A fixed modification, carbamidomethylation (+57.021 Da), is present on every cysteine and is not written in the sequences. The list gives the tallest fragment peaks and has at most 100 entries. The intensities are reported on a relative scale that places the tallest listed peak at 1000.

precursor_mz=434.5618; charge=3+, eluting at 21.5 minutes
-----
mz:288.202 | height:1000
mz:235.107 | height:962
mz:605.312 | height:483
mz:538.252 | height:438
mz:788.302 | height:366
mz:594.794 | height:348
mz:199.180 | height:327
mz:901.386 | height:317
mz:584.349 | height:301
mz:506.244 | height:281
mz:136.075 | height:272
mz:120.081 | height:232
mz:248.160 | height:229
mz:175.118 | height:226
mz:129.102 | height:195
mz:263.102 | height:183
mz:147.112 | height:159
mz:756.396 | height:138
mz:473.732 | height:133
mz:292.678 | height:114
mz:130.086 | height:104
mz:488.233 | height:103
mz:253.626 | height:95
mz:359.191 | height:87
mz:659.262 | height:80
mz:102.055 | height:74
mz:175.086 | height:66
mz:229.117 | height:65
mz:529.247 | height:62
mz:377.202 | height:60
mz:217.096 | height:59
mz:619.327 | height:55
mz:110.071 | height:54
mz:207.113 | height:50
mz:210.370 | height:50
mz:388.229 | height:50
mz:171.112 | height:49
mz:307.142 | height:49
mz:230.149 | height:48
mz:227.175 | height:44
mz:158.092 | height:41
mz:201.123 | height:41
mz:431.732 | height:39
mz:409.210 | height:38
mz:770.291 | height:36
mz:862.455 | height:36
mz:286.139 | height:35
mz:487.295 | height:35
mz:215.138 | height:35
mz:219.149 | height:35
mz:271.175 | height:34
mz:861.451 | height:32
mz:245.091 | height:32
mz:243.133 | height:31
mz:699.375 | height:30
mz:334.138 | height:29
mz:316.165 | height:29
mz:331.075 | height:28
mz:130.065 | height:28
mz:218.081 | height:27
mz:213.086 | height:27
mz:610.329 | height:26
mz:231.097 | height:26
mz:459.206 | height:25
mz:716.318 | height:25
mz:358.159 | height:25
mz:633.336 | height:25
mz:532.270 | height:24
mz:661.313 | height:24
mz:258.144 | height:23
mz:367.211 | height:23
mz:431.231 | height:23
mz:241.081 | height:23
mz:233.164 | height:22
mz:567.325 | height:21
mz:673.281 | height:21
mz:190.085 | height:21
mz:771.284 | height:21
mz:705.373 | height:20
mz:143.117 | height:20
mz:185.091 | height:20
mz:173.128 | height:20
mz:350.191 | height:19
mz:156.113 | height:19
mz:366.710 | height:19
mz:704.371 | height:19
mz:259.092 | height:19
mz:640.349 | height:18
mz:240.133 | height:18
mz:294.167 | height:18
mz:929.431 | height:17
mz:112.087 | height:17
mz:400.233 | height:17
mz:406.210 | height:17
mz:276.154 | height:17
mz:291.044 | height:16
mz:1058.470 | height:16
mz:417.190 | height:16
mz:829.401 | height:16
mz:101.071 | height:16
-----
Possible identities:
#1 IIEEREEDLR (secure)
Elemental formula: C54H92N16O21
Error: +1.0 ppm
Share of listed intensity explained: 30%
Bonds covered: 8 of 9
Protein match: Spectrin alpha chain, non-erythrocytic 1-like (LOC116308157, A0A6P8J9G7)
Neutral mass: 1300.664 Da
Peaks accounted for:
175.118	y1
288.202	y2
532.270	y4
661.313	y5
409.210	y6^2
473.732	y7^2
538.252	y8^2
594.794	y9^2
227.175	b2
158.092	y1-NH3
271.175	y2-NH3
929.431	y7-NH3
1058.470	y8-NH3
529.247	y8-H2O^2
199.180	a2
358.159	int. EDL
102.055	immonium E
112.087	immonium R-NH3
Probable second peptide in the scan: IGDPVVNR (2+, m/z 435.25): b2 171.112, b3 286.139, y3 388.229, y4 487.295, y5 584.349, y6 699.375, y7 756.396

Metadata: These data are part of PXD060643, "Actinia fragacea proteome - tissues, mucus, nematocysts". The sample comes from Actinia fragacea. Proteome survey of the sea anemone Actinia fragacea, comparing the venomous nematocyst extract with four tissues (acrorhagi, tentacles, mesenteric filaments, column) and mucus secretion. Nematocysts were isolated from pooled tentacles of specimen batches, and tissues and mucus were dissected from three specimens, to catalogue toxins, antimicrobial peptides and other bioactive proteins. Conditions of this sample: material: nematocysts; extract: SDT buffer protein extract, trypsin digest. Digestion was done with trypsin. Acquisition was done on Q Exactive HF.